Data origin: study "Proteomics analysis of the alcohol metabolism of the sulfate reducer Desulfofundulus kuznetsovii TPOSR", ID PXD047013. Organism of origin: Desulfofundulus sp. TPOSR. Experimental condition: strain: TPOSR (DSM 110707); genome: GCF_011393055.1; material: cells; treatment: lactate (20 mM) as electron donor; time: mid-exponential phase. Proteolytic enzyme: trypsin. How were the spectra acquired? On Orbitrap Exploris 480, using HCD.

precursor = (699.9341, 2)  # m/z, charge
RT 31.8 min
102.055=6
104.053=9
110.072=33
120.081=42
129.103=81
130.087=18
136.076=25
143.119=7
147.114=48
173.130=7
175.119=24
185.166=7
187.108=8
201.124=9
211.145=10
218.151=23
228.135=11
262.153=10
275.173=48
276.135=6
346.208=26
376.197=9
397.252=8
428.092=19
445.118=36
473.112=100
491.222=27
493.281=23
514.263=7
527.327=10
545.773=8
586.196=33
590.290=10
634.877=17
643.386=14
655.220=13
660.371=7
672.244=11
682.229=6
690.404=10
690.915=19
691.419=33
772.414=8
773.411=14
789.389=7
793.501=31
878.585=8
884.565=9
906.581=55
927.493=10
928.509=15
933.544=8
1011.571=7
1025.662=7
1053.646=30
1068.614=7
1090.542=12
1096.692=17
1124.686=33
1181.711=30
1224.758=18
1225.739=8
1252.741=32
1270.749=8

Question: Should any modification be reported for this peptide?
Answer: No, nothing to report.

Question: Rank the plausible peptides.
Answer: LPVRDVLIFAGAK 0.99

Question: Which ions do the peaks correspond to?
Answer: Imm-F 120.081, y1-H2O+ 129.103, y1-NH3+ 130.087, y1+ 147.114, y2-NH3+ 201.124, b2+ 211.145, y2+ 218.151, y3+ 275.173, internal FAG 276.135, y4+ 346.208, b7++ 397.252, y5+ 493.281, b9++ 527.327, y12-NH3++ 634.877, y12++ 643.386, parent-H2O++ 690.915, parent-NH3++ 691.419, b7+ 793.501, a8+ 878.585, b8+ 906.581, y9+ 933.544, b9+ 1053.646, a10+ 1096.692, b10+ 1124.686, b11+ 1181.711, a12+ 1224.758, b12+ 1252.741

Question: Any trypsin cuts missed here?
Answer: The chain stayed uncut after R4, which makes 1.

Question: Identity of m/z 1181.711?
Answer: m/z 1181.711 represents b11+, namely the first 11 residues (LPVRDVLIFAG), charge 1+.